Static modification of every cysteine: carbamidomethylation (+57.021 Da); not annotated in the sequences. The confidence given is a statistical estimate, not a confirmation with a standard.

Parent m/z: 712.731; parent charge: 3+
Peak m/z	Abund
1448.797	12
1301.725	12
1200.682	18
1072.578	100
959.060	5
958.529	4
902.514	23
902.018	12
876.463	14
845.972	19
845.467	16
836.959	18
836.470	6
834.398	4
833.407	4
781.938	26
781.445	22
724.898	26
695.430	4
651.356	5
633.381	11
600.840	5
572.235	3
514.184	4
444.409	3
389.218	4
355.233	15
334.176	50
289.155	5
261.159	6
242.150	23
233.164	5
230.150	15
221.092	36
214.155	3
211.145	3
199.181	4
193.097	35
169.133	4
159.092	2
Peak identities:
m/z 1072.578: y9
m/z 334.176: b3
m/z 221.092: b2
m/z 193.097: a2
m/z 724.898: y12²⁺
m/z 902.514: y15²⁺ isotope
m/z 242.150: int(LQ)
m/z 781.445: y13²⁺
m/z 845.972: y14²⁺ isotope
m/z 1200.682: y10
m/z 836.959: y14-NH3²⁺
m/z 845.467: y14²⁺
m/z 355.233: int(LLQ)
m/z 230.150: int(TK)
m/z 876.463: y7
m/z 1448.797: y12
m/z 902.018: y15²⁺
m/z 1301.725: y11
m/z 633.381: y5
m/z 836.470: y14-H2O²⁺
m/z 261.159: y2-H2O
m/z 651.356: y11²⁺
m/z 600.840: y10²⁺
m/z 389.218: int(QIF)
m/z 214.155: int(LQ-CO)
Top candidate: GYLLQIFTKPVQDRPTLF, probability 99%
Modified residues: none; Molecular formula: C102H158N24O26; Explained intensity: 86%; Protein's organism: Homo sapiens; Residues whose order the peaks leave open: G1-Y2, P10-V11, Q12-D13, R14-F18

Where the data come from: The sample is from Homo sapiens. Recorded for this sample: run type: fraction series; strain: Hep3B; material: cells; health: hepatocellular carcinoma; method: Q Exactive, data-dependent LC-MS/MS; fraction: fraction 22. The technique used to fragment the peptides was HCD.